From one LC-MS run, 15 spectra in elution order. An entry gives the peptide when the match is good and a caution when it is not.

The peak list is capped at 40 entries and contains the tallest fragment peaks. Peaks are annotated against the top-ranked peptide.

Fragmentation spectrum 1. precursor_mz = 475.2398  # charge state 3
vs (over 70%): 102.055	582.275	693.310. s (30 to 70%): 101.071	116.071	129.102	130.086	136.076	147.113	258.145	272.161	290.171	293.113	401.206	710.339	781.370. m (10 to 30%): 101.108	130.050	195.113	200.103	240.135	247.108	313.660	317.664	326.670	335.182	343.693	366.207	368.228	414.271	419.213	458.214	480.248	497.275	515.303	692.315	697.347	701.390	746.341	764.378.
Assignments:
- 147.113: y1 +K
- 290.171: y2 +E[+14.0157]
- 419.213: y3 +E
- 582.275: y4 +Y
- 710.339: y5 +Q
- 781.370: y6 +A
- 129.102: b2++ +KK
- 258.145: b4++ +EE
- 130.086: y1-NH3
- 272.161: y2-H2O
- 401.206: y3-H2O
- 692.315: y5-H2O
- 693.310: y5-NH3
- 368.228: b3-H2O
- 497.275: b4-H2O
- 313.660: b5-NH3++
- 697.347: b6-NH3
- 101.108: a1
- 200.103: int. QA
- 293.113: int. YE
- 101.071: imm. Q
- 102.055: imm. E
- 136.076: imm. Y
Potential peptides:
#1 KKEEQAQYEE[+14.0157]K [highly likely, 90%]
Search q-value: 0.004
Protein match: ATP synthase subunit e, mitochondrial (TIM11, P81449)
Observed mass: 1422.698 Da

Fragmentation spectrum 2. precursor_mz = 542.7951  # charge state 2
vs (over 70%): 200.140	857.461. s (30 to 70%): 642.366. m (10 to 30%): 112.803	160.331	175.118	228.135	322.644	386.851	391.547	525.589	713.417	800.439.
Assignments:
- 175.118: y1 +R
- 642.366: y5
- 713.417: y6 +A
- 800.439: y7 +S
- 857.461: y8 +G
- 228.135: b2 +NI
- 200.140: a2
Potential peptides:
#1 NIGSAPNAK[+57.0215]R [more likely than not, 70%]
Observed mass: 1083.576 Da

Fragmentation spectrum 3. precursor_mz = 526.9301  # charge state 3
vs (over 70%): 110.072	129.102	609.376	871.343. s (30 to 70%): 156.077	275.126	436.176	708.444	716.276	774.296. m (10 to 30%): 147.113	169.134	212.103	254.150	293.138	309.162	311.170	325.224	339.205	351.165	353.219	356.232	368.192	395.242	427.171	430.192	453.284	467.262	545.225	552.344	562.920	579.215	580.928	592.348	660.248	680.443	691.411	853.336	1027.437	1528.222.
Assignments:
- 156.077: y1 +H
- 293.138: y2 +H
- 430.192: y3 +H
- 545.225: y4 +D
- 660.248: y5 +D
- 774.296: y6 +N
- 871.343: y7 +P
- 436.176: y7++
- 1027.437: y9 +GV
- 356.232: b3 +KLN
- 453.284: b4 +P
- 552.344: b5 +V
- 609.376: b6 +G
- 708.444: b7 +V
- 275.126: y2-H2O
- 853.336: y7-H2O
- 427.171: y7-H2O++
- 339.205: b3-NH3
- 592.348: b6-NH3
- 691.411: b7-NH3
- 680.443: a7
- 212.103: int. NP
- 254.150: int. PVG
- 311.170: int. NPV
- 353.219: int. PVGV
- 368.192: int. NPVG
- 579.215: int. PNDDH
- 716.276: int. PNDDHH
- 110.072: imm. H
Potential peptides:
#1 KLNPVGVPNDDHHH [almost certain, 99%]
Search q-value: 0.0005
Protein match: Cytochrome c oxidase subunit 4, mitochondrial (COX4, P04037)
Observed mass: 1577.768 Da

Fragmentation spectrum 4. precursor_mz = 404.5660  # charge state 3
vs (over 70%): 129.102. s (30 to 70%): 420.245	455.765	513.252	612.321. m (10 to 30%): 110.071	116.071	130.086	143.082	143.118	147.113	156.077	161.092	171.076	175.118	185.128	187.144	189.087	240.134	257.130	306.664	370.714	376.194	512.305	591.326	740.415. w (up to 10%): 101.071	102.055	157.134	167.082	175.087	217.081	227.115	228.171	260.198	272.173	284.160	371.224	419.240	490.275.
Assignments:
- 175.118: y1 +R
- 376.194: y4 +GGS
- 513.252: y5 +H
- 257.130: y5++
- 612.321: y6 +V
- 306.664: y6++
- 740.415: y7 +K
- 370.714: y7++
- 420.245: y8++ +V
- 455.765: y9++ +A
- 512.305: y10++ +L
- 189.087: b2 +ST
- 171.076: b2-H2O
- 284.160: b3-H2O
- 161.092: a2
- 157.134: int. LA-CO
- 185.128: int. LA
- 228.171: int. VK
- 110.071: imm. H
Potential peptides:
#1 STLAVKVHGGSR [almost certain, 99%]
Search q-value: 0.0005
Protein match: Cytochrome b-c1 complex subunit 2, mitochondrial (QCR2, P07257)
Observed mass: 1210.676 Da

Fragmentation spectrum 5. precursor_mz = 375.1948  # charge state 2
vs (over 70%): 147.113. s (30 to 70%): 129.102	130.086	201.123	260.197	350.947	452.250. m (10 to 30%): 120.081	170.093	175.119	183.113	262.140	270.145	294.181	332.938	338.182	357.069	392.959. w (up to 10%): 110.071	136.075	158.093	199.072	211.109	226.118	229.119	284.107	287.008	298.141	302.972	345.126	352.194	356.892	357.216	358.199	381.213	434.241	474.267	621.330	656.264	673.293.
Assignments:
- 147.113: y1 +K
- 294.181: y2 +F
- 381.213: y3 +S
- 452.250: y4 +A
- 199.072: b2 +D[-18.0106]T
- 298.141: b3 +V
- 129.102: y1-H2O
- 130.086: y1-NH3
- 434.241: y4-H2O
- 270.145: a3
- 120.081: imm. F
Potential peptides:
#1 D[-18.0106]TVASFK [about even, 55%]
#2 DT[-18.0106]VASFK [less likely, 35%]
Same sequence; the site is what is uncertain.
Protein match: ATP synthase subunit beta, mitochondrial (ATP2, P00830)
Observed mass: 748.375 Da

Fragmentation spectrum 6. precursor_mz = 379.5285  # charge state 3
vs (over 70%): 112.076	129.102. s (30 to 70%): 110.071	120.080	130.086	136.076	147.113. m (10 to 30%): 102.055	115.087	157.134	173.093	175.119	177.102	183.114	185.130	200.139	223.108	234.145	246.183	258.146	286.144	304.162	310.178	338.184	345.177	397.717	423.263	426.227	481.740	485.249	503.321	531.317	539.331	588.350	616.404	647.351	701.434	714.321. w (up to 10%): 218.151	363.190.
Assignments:
- 147.113: y1 +K
- 310.178: y2 +Y
- 423.263: y3 +L
- 647.351: y5 +SH
- 397.717: y6++ +F
- 426.227: y7++ +G
- 286.144: b2 +K[+27.9949]E
- 714.321: b6
- 130.086: y1-NH3
- 481.740: y8-H2O++
- 129.102: a1
- 258.146: a2
- 338.184: int. SHL
- 102.055: imm. E
- 110.071: imm. H
- 120.080: imm. F
- 136.076: imm. Y
Potential peptides:
#1 K[+27.9949]EGFSHLYK [about even, 60%]
#2 [+27.9949]-KEGFSHLYK [less likely, 25%]
Same sequence; the site is what is uncertain.
Protein match: Mitochondrial 2-oxodicarboxylate carrier 1 (ODC1, Q03028)
Observed mass: 1135.564 Da

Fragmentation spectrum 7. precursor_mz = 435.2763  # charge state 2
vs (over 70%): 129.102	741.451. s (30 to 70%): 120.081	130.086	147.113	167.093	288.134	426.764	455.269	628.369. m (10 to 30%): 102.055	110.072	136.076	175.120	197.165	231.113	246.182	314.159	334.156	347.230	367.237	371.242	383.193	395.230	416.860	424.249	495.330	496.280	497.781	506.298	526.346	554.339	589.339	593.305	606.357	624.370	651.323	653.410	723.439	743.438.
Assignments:
- 147.113: y1 +K
- 246.182: y2 +V
- 347.230: y3 +T
- 628.369: y6 +D[-18.0106]AI
- 741.451: y7 +I
- 624.370: b6
- 723.439: b7 +V
- 129.102: y1-H2O
- 130.086: y1-NH3
- 506.298: b5-NH3
- 606.357: b6-H2O
- 426.764: prec-NH3++
- 383.193: int. D[-18.0106]AIT
- 395.230: int. ID[-18.0106]AI
Potential peptides:
#1 KID[-18.0106]AITVK [highly likely, 85%]
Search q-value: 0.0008
Protein match: Cytochrome b-c1 complex subunit 1, mitochondrial (COR1, P07256)
Observed mass: 868.538 Da

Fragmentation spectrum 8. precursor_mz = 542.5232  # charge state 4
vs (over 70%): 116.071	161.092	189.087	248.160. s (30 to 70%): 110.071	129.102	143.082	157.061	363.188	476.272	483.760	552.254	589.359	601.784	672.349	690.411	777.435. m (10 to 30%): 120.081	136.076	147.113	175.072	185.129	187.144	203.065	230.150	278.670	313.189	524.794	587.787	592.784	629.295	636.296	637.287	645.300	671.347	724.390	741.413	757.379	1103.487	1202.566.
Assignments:
- 147.113: y1 +K
- 248.160: y2 +T
- 363.188: y3 +D
- 476.272: y4 +L
- 589.359: y5 +I
- 777.435: y7 +ST
- 189.087: b2 +ST
- 129.102: y1-H2O
- 230.150: y2-H2O
- 116.071: y2-NH3++
- 637.287: b13-H2O++
- 161.092: a2
- 157.061: int. SS-H2O
- 175.072: int. SS
- 203.065: int. DS
- 313.189: int. PSK
Potential peptides:
#1 STPSKDSNKN[+0.9840]GSSVSTILDTK [more likely than not, 75%]
#2 STPSKDSN[+0.9840]KNGSSVSTILDTK [less likely, 15%]
Same sequence; the site is what is uncertain.
Protein match: MICOS complex subunit MIC10 (MIC10, Q96VH5)
Observed mass: 2166.064 Da

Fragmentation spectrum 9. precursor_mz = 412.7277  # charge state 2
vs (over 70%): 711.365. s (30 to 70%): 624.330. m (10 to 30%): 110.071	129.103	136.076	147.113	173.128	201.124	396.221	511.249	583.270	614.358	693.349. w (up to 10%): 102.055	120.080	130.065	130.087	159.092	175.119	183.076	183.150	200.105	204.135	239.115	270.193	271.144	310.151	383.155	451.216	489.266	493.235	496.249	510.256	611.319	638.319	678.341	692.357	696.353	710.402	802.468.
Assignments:
- 147.113: y1 +K
- 511.249: y4 +D[+21.9819]NI
- 624.330: y5 +L
- 711.365: y6 +S
- 201.124: b2 +LS
- 451.216: b4 +LD[+21.9819]
- 678.341: b6 +NI
- 129.103: y1-H2O
- 130.087: y1-NH3
- 493.235: y4-H2O
- 693.349: y6-H2O
- 173.128: a2
Potential peptides:
#1 LSLDNIK plus a sodium ion in place of a proton (+21.982 Da), site not determined [highly likely, 90%]
Protein match: Pre-mRNA-processing ATP-dependent RNA helicase PRP5 (PRP5, P21372)
Observed mass: 823.441 Da

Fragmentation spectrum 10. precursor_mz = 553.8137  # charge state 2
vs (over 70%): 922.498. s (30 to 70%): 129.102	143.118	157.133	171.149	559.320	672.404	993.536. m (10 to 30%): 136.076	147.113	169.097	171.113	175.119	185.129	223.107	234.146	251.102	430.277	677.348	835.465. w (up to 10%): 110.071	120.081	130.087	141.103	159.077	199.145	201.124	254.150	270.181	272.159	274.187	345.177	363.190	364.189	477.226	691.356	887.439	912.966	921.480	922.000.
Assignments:
- 175.119: y1 +R
- 274.187: y2 +V
- 430.277: y3 +K[+27.9949]
- 559.320: y4 +E
- 672.404: y5 +L
- 835.465: y6 +Y
- 922.498: y7 +S
- 993.536: y8 +A
- 185.129: b2 +LA
- 272.159: b3 +S
- 677.348: b6 +YLE
- 254.150: b3-H2O
- 157.133: a2
- 159.077: int. AS
- 223.107: int. SY-CO
- 251.102: int. SY
- 364.189: int. SYL
- 136.076: imm. Y
Potential peptides:
#1 LASYLEK[+27.9949]VR [highly likely, 90%]
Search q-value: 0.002
Observed mass: 1105.613 Da

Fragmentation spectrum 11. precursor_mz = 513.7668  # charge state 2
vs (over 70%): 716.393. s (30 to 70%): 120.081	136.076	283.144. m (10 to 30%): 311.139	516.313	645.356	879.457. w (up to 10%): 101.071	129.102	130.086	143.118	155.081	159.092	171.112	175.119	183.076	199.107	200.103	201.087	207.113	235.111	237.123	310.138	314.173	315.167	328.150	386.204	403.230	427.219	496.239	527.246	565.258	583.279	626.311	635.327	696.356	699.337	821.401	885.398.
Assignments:
- 403.230: y3 +AE[+14.0157]R[+14.0157]
- 516.313: y4 +L
- 645.356: y5 +E
- 716.393: y6 +A
- 879.457: y7 +Y
- 311.139: b2 +FY
- 315.167: y2-NH3
- 386.204: y3-NH3
- 314.173: y5-H2O++
- 283.144: a2
- 183.076: int. AE-H2O
- 201.087: int. AE
- 120.081: imm. F
- 136.076: imm. Y
Potential peptides:
#1 FYAELAE[+14.0157]R[+14.0157] [highly likely, 90%]
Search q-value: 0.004
Protein match: Cytochrome c oxidase subunit 9, mitochondrial (COX9, P07255)
Observed mass: 1025.519 Da

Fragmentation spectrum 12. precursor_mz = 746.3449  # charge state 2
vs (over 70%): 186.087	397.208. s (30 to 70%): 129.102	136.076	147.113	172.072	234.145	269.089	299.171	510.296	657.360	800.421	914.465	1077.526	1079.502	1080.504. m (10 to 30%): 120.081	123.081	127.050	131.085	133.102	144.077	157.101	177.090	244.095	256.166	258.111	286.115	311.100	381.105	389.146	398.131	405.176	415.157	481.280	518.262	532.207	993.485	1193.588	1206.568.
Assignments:
- 147.113: y1 +K
- 234.145: y2 +S
- 397.208: y3 +Y
- 510.296: y4 +L
- 657.360: y5 +F
- 800.421: y6 +E[+14.0157]
- 914.465: y7 +N
- 1077.526: y8 +Y
- 1206.568: y9 +E
- 172.072: b2 +NG
- 286.115: b3 +N
- 415.157: b4 +E
- 129.102: y1-H2O
- 269.089: b3-NH3
- 398.131: b4-NH3
- 144.077: a2
- 244.095: int. NE
- 258.111: int. NE[+14.0157]
- 405.176: int. NE[+14.0157]F
- 518.262: int. NE[+14.0157]FL
- 120.081: imm. F
- 136.076: imm. Y
Potential peptides:
#1 NGNEYNE[+14.0157]FLYSK [highly likely, 90%]
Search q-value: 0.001
Protein match: Cytochrome b-c1 complex subunit 8, mitochondrial (QCR8, P08525)
Observed mass: 1490.675 Da

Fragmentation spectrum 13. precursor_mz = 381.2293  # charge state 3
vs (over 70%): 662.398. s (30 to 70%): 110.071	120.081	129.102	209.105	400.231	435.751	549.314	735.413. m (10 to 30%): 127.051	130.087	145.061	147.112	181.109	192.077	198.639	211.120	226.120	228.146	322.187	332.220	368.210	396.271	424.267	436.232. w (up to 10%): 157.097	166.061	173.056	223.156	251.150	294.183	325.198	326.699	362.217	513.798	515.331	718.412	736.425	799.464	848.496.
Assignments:
- 147.112: y1 +K
- 294.183: y2 +F
- 718.412: y6
- 228.146: b2 +AR
- 325.198: b3 +P
- 424.267: b4 +V
- 735.413: b7 +ITD[-18.0106]
- 368.210: b7++
- 848.496: b8 +L
- 129.102: y1-H2O
- 130.087: y1-NH3
- 799.464: y7-H2O
- 211.120: b2-NH3
- 396.271: a4
- 120.081: imm. F
Potential peptides:
#1 ARPVITD[-18.0106]LFK [about even, 55%]
#2 ARPVIT[-18.0106]DLFK [less likely, 35%]
Same sequence; the site is what is uncertain.
Protein match: Rotenone-insensitive NADH-ubiquinone oxidoreductase, mitochondrial (NDI1, P32340)
Observed mass: 1140.666 Da

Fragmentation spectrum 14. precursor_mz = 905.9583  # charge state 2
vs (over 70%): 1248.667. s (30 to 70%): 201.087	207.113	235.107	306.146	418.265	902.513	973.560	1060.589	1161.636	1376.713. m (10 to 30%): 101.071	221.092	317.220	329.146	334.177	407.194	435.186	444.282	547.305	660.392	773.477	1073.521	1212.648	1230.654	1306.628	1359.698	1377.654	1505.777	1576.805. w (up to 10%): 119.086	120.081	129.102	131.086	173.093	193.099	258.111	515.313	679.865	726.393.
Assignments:
- 317.220: y3 +GIK
- 418.265: y4 +T
- 547.305: y5 +E
- 660.392: y6 +L
- 773.477: y7 +I
- 902.513: y8 +E
- 973.560: y9 +A
- 1060.589: y10 +S
- 1161.636: y11 +T
- 1248.667: y12 +S
- 1376.713: y13 +Q
- 1505.777: y14 +E
- 1576.805: y15 +A
- 235.107: b2 +SF
- 306.146: b3 +A
- 435.186: b4 +E
- 129.102: y1-H2O
- 1230.654: y12-H2O
- 1359.698: y13-NH3
- 679.865: y13-H2O++
- 207.113: a2
- 407.194: a4
- 173.093: int. AE-CO
- 201.087: int. AE
- 329.146: int. AEQ
- 101.071: imm. Q
- 120.081: imm. F
Potential peptides:
#1 SFAEQSTSAEILETGIK [almost certain, 99%]
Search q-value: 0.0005
Protein match: ATP synthase subunit beta, mitochondrial (ATP2, P00830)
Observed mass: 1809.902 Da

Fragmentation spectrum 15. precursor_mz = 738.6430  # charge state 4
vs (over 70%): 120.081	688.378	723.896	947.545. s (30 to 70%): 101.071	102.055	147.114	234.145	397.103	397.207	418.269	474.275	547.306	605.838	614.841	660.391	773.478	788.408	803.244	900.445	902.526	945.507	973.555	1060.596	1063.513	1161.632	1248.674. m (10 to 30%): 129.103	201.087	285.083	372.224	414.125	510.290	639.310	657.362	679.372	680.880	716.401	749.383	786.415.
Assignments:
- 147.114: y1 +K
- 418.269: y4 +TGI
- 547.306: y5 +E
- 660.391: y6 +L
- 773.478: y7 +I
- 902.526: y8 +E
- 973.555: y9 +A
- 1060.596: y10 +S
- 1161.632: y11 +T
- 1248.674: y12 +S
- 947.545: b8
- 474.275: b8++
- 614.841: b11++ +PPS
- 688.378: b12++ +F
- 723.896: b13++ +A
- 788.408: b14++ +E
- 129.103: y1-H2O
- 605.838: b11-H2O++
- 679.372: b12-H2O++
- 201.087: int. AE
- 101.071: imm. Q
- 102.055: imm. E
- 120.081: imm. F
Potential peptides:
#1 LRKPIH[+15.9949]ADPPSFAEQSTSAEILETGIK [about even, 50%]
#2 LRKP[+15.9949]IHADPPSFAEQSTSAEILETGIK [less likely, 20%]
Same sequence; the site is what is uncertain.
Observed mass: 2950.543 Da

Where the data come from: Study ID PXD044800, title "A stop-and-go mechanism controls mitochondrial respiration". The sample material stems from Saccharomyces cerevisiae. Conditions of this sample: material: mitochondria. Digestion enzyme: trypsin. Spectra from Orbitrap Exploris 480.